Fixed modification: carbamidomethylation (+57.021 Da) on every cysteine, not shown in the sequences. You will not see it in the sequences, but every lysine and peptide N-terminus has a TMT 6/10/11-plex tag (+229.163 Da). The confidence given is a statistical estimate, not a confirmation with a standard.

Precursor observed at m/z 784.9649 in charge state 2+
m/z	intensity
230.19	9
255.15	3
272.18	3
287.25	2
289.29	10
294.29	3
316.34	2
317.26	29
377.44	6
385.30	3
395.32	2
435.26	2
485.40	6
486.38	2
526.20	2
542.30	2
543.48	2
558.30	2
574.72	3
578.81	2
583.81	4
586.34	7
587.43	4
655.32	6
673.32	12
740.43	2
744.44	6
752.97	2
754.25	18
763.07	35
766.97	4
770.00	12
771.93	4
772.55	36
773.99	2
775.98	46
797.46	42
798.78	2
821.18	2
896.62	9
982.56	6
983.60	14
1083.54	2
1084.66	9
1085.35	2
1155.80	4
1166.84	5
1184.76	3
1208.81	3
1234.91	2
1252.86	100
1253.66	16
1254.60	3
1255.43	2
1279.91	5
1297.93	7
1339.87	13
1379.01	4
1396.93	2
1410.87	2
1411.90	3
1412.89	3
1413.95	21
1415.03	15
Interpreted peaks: y(2)-17 (255.15) | y(2) (272.18) | a(1) (289.29) | b(1) (317.26) | y(3) (385.30) | b(3) (485.40) | a(4) (558.30) | b(4) (586.34) | b(5)-18 (655.32) | b(5) (673.32) | a(6) (744.44) | b(6) (772.55) | p-18(2+) (775.98) | y(7) (797.46) | y(8) (896.62) | b(8) (982.56) | y(9) (983.60) | b(9) (1083.54) | y(10) (1084.66) | y(11) (1155.80) | b(10)-18 (1166.84) | b(10) (1184.76) | y(12) (1252.86) | b(11)-18 (1279.91) | b(11) (1297.93)
Best match: SPATSVPLTTIPR
Reliability: firm, 99%
PTMs: only the fixed ones | Calculated monoisotopic mass: 1567.9136 Da | Error: +1.0 ppm | Intensity explained: 63% | Bond coverage: 10 of 12 | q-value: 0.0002 | From protein: Trimethylguanosine synthase (PAPYR_1512, A0ABQ8UU17) | Location: 103-115 | Measured neutral mass: 1567.915 Da | Order not fixed by the main ion series: P7-L8, P12-R13

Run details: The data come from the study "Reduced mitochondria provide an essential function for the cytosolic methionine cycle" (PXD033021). The sample is from Paratrimastix pyriformis. Experimental condition: material: cells; tmt channels: differential centrifugation subcellular fractions (LOPIT). Digestion: trypsin. These are CID spectra acquired on Orbitrap Fusion. Fragment m/z values are accurate only to about 0.5.